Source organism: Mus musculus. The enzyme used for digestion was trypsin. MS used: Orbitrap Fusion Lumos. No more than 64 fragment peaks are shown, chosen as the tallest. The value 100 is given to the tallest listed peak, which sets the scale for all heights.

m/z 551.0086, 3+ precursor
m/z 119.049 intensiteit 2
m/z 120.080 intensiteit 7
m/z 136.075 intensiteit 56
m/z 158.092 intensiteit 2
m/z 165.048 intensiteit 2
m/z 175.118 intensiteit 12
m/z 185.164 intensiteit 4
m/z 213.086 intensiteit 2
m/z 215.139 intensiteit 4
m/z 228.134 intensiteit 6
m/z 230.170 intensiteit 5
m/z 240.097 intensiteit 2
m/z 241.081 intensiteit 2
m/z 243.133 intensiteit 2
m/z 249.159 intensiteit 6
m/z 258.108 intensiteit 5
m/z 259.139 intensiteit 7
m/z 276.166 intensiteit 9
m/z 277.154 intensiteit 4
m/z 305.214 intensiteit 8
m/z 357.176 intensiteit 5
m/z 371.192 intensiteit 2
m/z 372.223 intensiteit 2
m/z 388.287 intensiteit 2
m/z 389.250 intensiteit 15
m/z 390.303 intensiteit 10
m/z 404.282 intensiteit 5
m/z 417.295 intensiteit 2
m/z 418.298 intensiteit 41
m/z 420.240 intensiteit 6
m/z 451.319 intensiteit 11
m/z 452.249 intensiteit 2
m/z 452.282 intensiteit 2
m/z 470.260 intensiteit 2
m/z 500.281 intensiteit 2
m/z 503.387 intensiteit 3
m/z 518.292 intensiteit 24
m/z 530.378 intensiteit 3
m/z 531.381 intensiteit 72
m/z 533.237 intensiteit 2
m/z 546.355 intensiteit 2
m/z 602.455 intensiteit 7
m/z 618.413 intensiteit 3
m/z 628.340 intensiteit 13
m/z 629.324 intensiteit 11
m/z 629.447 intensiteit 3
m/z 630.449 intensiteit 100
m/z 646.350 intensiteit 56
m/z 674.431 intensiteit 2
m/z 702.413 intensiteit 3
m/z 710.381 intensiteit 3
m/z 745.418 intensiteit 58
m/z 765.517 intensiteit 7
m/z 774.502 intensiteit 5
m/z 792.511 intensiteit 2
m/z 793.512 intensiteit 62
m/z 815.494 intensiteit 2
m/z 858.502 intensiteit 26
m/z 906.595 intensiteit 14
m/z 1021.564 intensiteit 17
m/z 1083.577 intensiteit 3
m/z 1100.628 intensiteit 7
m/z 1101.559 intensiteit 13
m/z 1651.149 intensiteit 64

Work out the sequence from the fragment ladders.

The precursor at m/z 551.0086 with charge 3+ has a neutral mass of 1650.004 Da.

y series (read from the C-terminus; start 19.018, water plus a proton):
y1 175.118: +156.100 = R
y2 276.166: +101.048 = T
y3 389.250: +113.084 = L/I
y4 518.292: +129.042 = E
y5 646.350: +128.058 = Q
y6 745.418: +99.068 = V
y7 858.502: +113.084 = L/I
y8 1021.564: +163.062 = Y
What remains between the final y ion and the whole peptide (MH+)? 629.45 = a gap of unknown composition

In the b series, reading runs from the N-terminus and begins at a proton (1.007):
b1 418.298: +417.291 = L/I with the terminal +304.21
b2 531.381: +113.083 = L/I
b3 630.449: +99.068 = V
b4 793.512: +163.063 = Y
b5 906.595: +113.083 = L/I

The peptide comes out as (tmtpro)-ILVYLVQEITR, calculated mass 1650.004 Da. Telling L from I takes more than these masses.

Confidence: 0.99
Marked peaks:
* 136.075 = imm(Y)
* 158.092 = y1-NH3
* 175.118 = y1
* 215.139 = int. IT
* 228.134 = int. VQ
* 240.097 = int. QE-H2O
* 243.133 = int. EI
* 249.159 = int. YL-CO
* 258.108 = int. QE
* 259.139 = y2-NH3
* 276.166 = y2
* 277.154 = int. YL
* 305.214 = whole tag
* 357.176 = int. VQE
* 371.192 = int. QEI
* 372.223 = y3-NH3
* 389.250 = y3
* 390.303 = a1
* 418.298 = b1
* 470.260 = int. LVQE
* 500.281 = y4-H2O
* 503.387 = a2
* 518.292 = y4
* 531.381 = b2
* 602.455 = a3
* 628.340 = y5-H2O
* 629.324 = y5-NH3
* 630.449 = b3
* 646.350 = y5
* 745.418 = y6
* 765.517 = a4
* 793.512 = b4
* 858.502 = y7
* 906.595 = b5
* 1021.564 = y8